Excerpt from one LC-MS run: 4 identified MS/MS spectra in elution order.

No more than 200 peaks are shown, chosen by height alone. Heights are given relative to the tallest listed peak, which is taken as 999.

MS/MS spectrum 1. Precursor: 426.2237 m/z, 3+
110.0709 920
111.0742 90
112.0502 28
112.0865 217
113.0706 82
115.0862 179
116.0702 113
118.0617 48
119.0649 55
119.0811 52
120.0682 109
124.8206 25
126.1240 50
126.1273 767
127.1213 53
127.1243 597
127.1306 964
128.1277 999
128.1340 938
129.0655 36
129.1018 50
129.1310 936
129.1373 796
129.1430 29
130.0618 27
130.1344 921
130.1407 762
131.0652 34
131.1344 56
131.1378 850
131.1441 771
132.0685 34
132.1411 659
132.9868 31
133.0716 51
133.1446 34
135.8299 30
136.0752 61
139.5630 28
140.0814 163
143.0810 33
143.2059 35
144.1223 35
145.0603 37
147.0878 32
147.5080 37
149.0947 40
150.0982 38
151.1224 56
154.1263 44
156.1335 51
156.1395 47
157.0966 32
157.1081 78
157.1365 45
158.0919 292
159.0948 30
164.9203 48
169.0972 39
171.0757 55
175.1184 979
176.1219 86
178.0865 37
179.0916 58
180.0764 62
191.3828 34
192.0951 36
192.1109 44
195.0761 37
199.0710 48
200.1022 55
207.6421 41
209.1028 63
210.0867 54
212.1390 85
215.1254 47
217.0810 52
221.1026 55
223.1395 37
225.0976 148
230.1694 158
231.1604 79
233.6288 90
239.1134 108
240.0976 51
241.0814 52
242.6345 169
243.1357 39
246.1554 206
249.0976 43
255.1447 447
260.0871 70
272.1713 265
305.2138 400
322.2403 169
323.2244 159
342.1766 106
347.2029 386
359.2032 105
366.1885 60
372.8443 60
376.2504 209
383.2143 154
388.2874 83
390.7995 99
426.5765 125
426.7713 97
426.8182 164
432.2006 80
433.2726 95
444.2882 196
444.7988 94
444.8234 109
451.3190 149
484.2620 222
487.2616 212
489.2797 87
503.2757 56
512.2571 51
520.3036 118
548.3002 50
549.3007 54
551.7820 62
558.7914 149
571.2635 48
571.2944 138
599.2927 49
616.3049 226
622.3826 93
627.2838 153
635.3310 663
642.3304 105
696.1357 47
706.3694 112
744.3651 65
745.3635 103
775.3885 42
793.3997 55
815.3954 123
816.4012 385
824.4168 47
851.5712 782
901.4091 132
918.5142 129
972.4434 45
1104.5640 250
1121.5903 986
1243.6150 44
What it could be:
* (tmtpro)-ASGDASHTAR [99%]
Formula: C45[13C]7H86N16[15N]2O19
Calculated monoisotopic mass: 1275.6492 Da
Error: +0.0 ppm
Intensity explained: 60%
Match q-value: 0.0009
Precursor neutral mass: 1275.649 Da
Stretches of unproven order: S2-G3
Fragment matches: y1 175.1184; y2 246.1554; y3 347.2029; y4 484.2620; y4++ 242.6345; y5 571.2944; y6 642.3304; y9 901.4091; b1 376.2504; b3 520.3036; b4 635.3310; b5 706.3694; b6 793.3997; y1-H2O 157.1081; y1-NH3 158.0919; y4-H2O++ 233.6288; b6-H2O 775.3885; internal SGD 260.0871; Imm-H 110.0709; Imm-R-NH3 112.0865; intact tag 305.2138; reporter ion 126.1240; reporter ion 126.1273; reporter ion 127.1213; reporter ion 127.1243; reporter ion 127.1306; reporter ion 128.1277; reporter ion 128.1340; reporter ion 129.1310; reporter ion 129.1373; reporter ion 129.1430; reporter ion 130.1344; reporter ion 130.1407; reporter ion 131.1344; reporter ion 131.1378; reporter ion 131.1441; reporter ion 132.1411; reporter ion 133.1446; Imm-H 13C 111.0742; y1-NH3 13C 159.0948; y1 13C 176.1219; y4++ 13C 243.1357

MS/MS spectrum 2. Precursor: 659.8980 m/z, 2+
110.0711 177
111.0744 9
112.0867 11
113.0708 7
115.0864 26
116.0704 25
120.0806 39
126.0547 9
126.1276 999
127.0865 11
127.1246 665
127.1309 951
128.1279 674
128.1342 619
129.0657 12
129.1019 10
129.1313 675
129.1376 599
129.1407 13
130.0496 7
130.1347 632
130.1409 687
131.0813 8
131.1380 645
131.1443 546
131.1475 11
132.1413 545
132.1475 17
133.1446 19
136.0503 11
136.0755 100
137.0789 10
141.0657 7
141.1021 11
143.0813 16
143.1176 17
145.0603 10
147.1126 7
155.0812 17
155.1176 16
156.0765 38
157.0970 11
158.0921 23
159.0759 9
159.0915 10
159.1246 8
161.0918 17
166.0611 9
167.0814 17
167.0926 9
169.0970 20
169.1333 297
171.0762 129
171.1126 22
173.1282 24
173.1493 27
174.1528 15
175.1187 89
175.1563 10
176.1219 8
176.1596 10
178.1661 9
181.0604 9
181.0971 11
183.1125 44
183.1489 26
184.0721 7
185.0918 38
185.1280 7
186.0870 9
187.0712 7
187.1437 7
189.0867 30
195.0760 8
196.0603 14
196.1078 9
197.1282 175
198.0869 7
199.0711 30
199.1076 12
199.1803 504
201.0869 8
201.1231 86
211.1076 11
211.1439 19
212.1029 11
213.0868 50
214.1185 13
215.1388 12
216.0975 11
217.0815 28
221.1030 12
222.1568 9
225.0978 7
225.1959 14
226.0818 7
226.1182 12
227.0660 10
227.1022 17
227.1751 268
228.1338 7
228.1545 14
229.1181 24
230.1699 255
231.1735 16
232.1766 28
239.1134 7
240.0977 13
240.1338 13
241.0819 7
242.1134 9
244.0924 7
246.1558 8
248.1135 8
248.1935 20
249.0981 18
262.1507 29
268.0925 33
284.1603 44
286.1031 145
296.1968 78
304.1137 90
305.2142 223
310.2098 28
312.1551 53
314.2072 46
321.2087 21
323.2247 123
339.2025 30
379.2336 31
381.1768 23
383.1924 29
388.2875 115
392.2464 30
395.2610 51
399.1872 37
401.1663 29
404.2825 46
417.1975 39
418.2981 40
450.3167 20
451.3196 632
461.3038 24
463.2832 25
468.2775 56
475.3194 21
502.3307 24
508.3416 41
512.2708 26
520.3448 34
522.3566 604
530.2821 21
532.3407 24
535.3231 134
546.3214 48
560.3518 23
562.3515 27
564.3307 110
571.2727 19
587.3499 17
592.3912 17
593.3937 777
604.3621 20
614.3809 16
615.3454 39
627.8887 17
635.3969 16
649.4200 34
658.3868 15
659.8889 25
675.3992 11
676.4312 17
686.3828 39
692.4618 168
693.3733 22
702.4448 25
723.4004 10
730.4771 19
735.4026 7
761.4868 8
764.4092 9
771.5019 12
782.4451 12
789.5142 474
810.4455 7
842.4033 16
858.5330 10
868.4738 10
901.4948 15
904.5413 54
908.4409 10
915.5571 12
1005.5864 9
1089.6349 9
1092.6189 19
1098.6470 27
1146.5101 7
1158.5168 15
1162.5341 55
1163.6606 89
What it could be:
* LLSTDPVAAK(tmtpro) [99%]
Formula: C53[13C]7H104N12[15N]2O18
Calculated monoisotopic mass: 1317.7829 Da
Error: -1.1 ppm
Intensity explained: 80%
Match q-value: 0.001
Precursor neutral mass: 1317.781 Da
Stretches of unproven order: none
Fragment matches: y1 451.3196; y2 522.3566; y3 593.3937; y4 692.4618; y5 789.5142; y5++ 395.2610; y6 904.5413; y7 1005.5864; y8 1092.6189; b2 227.1751; b3 314.2072; b5 530.2821; b9 868.4738; b3-H2O 296.1968; b5-H2O 512.2708; a2 199.1803; internal AA-CO 115.0864; internal AA 143.0813; internal VA-CO 143.1176; internal ST-CO 161.0918; internal PV-CO 169.1333; internal ST-H2O 171.0762; internal VA 171.1126; internal LS-CO 173.1282; internal LS-H2O 183.1125; internal DP-CO 185.0918; internal ST 189.0867; internal PV 197.1282; internal TD-H2O 199.0711; internal LS 201.1231; internal DP 213.0868; internal TD 217.0815; internal STD-H2O 286.1031; internal STD 304.1137; internal DPV 312.1551; internal PVAA 339.2025; internal DPVA 383.1924; internal STDP 401.1663; internal LSTD 417.1975; intact tag 305.2142; reporter ion 126.1276; reporter ion 127.1246; reporter ion 127.1309; reporter ion 128.1279; reporter ion 128.1342; reporter ion 129.1313; reporter ion 129.1376; reporter ion 129.1407; reporter ion 130.1347; reporter ion 130.1409; reporter ion 131.1380; reporter ion 131.1443; reporter ion 131.1475; reporter ion 132.1413; reporter ion 132.1475; reporter ion 133.1446

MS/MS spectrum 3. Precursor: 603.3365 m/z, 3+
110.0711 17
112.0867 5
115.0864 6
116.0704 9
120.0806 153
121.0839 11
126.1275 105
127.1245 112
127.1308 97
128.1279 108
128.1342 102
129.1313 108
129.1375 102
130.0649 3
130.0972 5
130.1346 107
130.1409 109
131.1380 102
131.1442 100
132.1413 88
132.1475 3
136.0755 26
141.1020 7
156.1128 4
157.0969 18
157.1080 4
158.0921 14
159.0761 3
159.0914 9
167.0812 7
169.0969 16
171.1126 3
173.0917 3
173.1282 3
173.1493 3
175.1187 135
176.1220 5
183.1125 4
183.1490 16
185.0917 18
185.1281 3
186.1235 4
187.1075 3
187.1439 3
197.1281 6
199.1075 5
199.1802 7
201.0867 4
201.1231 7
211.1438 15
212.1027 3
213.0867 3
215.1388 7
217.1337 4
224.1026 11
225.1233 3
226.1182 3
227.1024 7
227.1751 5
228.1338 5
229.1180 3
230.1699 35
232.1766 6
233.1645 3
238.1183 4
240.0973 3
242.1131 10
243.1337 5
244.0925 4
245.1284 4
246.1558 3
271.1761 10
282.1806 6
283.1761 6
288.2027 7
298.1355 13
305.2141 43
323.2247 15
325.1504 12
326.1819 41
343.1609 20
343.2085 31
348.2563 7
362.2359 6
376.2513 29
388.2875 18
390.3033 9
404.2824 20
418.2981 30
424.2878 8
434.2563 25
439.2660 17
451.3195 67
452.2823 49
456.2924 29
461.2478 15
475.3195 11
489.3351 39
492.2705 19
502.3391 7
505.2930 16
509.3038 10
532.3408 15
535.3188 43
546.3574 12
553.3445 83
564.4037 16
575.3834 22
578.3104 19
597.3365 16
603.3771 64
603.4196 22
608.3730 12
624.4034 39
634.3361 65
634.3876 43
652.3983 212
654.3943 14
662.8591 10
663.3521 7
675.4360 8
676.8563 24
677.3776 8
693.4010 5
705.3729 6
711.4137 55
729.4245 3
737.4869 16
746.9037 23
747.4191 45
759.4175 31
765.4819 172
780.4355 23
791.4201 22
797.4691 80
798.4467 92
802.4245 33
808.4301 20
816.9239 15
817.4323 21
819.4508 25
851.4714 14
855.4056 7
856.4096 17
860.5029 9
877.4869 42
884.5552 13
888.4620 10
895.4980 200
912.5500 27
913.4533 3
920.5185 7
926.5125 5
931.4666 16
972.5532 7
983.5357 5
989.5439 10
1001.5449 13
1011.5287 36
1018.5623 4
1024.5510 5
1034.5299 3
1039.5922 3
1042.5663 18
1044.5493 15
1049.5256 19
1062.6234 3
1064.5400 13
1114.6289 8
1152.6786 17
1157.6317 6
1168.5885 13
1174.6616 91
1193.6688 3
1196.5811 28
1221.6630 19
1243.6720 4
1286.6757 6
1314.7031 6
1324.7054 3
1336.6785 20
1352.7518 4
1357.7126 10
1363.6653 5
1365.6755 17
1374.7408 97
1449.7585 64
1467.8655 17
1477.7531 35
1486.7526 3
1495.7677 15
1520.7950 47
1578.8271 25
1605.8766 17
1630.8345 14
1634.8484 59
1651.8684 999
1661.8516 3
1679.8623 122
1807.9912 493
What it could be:
* (tmtpro)-EAELLEPLMPAIR, carrying a sodium ion in place of a proton (+21.982 Da) at an undetermined site [90%]
Precursor neutral mass: 1806.988 Da
Fragment matches: y1 175.1187; y2 288.2027; y4 456.2924; y7 797.4691; y10 1174.6616; y12 1374.7408; b1 434.2563; b2 505.2930; b3 634.3361; b4 747.4191; b5 860.5029; b6 1011.5287; b8 1221.6630; b10 1449.7585; b11 1520.7950; y1-H2O 157.1080; y1-NH3 158.0921; y2-NH3 271.1761; y4-NH3 439.2660; y7-NH3 780.4355; y8-NH3 931.4666; y9-NH3 1044.5493; y10-NH3 1157.6317; y11-NH3 1286.6757; y12-NH3 1357.7126; a6 983.5357; a8 1193.6688; parent-H2O+++ 597.3365; parent 1807.9912; Imm-R-NH3 112.0867; intact tag 305.2141; reporter ion 126.1275; reporter ion 127.1245; reporter ion 127.1308; reporter ion 128.1279; reporter ion 128.1342; reporter ion 129.1313; reporter ion 129.1375; reporter ion 130.1346; reporter ion 130.1409; reporter ion 131.1380; reporter ion 131.1442; reporter ion 132.1413; reporter ion 132.1475; y1 13C 176.1220

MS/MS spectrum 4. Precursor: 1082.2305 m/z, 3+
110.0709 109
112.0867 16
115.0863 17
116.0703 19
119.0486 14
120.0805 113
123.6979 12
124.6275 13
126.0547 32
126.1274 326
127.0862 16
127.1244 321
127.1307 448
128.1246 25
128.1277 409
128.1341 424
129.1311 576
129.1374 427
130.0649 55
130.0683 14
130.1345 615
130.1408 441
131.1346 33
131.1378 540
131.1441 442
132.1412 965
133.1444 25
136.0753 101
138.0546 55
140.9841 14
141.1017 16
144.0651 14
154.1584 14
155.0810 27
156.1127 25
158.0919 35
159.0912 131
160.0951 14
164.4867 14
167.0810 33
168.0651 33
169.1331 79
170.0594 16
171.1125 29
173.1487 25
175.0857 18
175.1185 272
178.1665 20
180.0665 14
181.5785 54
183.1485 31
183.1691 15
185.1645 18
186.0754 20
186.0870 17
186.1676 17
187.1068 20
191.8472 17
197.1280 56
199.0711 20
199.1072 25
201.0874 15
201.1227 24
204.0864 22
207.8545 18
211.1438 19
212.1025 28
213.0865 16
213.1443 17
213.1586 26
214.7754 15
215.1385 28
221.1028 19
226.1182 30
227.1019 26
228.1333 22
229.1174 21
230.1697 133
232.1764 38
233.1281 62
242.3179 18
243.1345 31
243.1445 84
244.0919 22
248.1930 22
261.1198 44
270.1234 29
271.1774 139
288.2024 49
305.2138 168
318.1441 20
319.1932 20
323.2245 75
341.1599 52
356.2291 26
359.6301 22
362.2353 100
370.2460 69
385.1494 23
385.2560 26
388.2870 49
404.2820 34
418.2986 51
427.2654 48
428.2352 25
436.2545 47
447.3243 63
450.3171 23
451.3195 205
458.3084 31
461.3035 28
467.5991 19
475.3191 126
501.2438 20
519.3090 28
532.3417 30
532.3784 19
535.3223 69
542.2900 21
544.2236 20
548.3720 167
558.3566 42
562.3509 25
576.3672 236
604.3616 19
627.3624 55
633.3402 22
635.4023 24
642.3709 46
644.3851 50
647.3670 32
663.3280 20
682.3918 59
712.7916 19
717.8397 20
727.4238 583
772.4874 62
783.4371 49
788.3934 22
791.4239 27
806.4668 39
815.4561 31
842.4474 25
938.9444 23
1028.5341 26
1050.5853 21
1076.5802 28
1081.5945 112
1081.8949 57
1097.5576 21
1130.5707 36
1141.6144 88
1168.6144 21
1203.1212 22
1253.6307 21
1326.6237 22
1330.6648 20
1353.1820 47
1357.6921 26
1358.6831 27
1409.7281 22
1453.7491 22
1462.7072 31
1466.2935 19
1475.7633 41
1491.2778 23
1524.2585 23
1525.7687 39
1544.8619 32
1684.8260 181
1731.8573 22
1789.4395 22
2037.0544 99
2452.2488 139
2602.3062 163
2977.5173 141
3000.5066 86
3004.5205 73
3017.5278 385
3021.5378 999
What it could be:
* (tmtpro)-GLTPVFGPYTRPTESELWDM(ox)WAVIR selected as M+3 [90%]
Formula: C144[13C]7H226N34[15N]2O41S
Calculated monoisotopic mass: 3240.6602 Da
Intensity explained: 62%
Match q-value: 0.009
Precursor neutral mass: 3243.670 Da (M+3 peak)
Stretches of unproven order: P4-V5, F6-E16, L17-W18, A22-V23
Fragment matches: y1 175.1185; y2 288.2024; y4 458.3084; y5 644.3851; y6 791.4239; b1 362.2353; b2 475.3191; b3 576.3672; b5 772.4874; b16 2037.0544; b18++ 1168.6144; y1-NH3 158.0919; y2-NH3 271.1774; y3-NH3 370.2460; y5-NH3 627.3624; y6-CH4SO 727.4238; y7-CH4SO 842.4474; y8-CH4SO 1028.5341; y9-CH4SO 1141.6144; y11-CH4SO 1357.6921; y14-CH4SO 1684.8260; y22-CH4SO 2602.3062; b3-H2O 558.3566; b24-NH3++ 1525.7687; a2 447.3243; a3 548.3720; internal GPY 318.1441; internal PTESE 544.2236; Imm-R-NH3 112.0867; Imm-F 120.0805; Imm-Y 136.0753; Imm-W 159.0912; intact tag 305.2138; reporter ion 126.1274; reporter ion 127.1244; reporter ion 127.1307; reporter ion 128.1246; reporter ion 128.1277; reporter ion 128.1341; reporter ion 129.1311; reporter ion 129.1374; reporter ion 130.1345; reporter ion 130.1408; reporter ion 131.1346; reporter ion 131.1378; reporter ion 131.1441; reporter ion 132.1412; reporter ion 133.1444; Imm-W 13C 160.0951

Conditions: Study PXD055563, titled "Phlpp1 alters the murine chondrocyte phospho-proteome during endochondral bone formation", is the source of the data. Species sampled: Mus musculus. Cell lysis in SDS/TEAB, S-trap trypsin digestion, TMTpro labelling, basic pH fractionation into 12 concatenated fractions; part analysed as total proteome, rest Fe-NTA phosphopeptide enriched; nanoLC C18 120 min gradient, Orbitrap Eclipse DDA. The protein sample was treated with trypsin for digestion.